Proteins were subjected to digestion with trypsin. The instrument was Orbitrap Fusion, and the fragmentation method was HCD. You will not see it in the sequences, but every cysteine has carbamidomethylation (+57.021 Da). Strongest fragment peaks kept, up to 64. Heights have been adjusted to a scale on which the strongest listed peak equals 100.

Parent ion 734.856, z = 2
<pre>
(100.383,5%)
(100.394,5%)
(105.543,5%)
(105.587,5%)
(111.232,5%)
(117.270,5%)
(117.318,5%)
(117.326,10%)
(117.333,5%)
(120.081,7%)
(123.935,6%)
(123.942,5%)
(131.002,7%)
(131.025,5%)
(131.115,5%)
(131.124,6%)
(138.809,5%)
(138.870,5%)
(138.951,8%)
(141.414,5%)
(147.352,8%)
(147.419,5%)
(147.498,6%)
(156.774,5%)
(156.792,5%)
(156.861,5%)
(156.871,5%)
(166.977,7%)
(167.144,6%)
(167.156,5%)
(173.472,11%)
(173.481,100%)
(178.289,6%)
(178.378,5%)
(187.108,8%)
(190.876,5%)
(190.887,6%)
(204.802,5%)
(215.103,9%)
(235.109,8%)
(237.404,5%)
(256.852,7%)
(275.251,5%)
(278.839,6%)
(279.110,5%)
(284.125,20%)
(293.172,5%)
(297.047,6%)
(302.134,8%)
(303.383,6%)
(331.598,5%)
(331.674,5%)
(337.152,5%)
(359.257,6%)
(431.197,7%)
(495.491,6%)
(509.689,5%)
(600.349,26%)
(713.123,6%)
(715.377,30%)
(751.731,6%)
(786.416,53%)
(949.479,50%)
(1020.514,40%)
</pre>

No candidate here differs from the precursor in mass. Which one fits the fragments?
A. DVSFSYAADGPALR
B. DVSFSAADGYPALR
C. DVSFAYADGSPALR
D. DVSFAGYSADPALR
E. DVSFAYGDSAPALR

Option: C; peptide: DVSFAYADGSPALR. Compare the matched b and y ions: 3 for A, 3 for B, 7 for C, 4 for D and 5 for E.

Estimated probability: 99%
Fragment ions:
- immonium F, 120.081
- a2, 187.108
- b2, 215.103
- b3-H2O, 284.125
- b3, 302.134
- b4-H2O, 431.197
- y6, 600.349
- y7, 715.377
- y8, 786.416
- y9, 949.479
- y10, 1020.514